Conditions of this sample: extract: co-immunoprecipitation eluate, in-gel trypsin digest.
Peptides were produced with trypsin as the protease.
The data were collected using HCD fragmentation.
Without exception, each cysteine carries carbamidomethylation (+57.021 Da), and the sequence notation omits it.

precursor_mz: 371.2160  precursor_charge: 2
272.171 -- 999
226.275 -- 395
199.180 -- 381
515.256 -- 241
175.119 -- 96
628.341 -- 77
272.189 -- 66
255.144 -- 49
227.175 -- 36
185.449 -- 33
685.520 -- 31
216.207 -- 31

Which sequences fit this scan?
1. LLGADPR, firm

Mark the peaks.
175.119 → y1
199.180 → a2
227.175 → b2
255.144 → y2-NH3
272.171 → y2
515.256 → y5
628.341 → y6

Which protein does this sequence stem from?
SAP domain-containing protein (CHLRE_15g635650v5, A0A0M5MUP5, Chlamydomonas reinhardtii), residues 1137 to 1143.

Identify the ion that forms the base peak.
m/z 272.171 is y2: the last 2 residues (PR), charge 1+.

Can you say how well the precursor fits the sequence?
The theoretical m/z is 371.2163, which gives an error of -0.9 ppm.

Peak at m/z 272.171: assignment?
It is y2 at m/z 272.171: the last 2 residues (PR), charge 1+.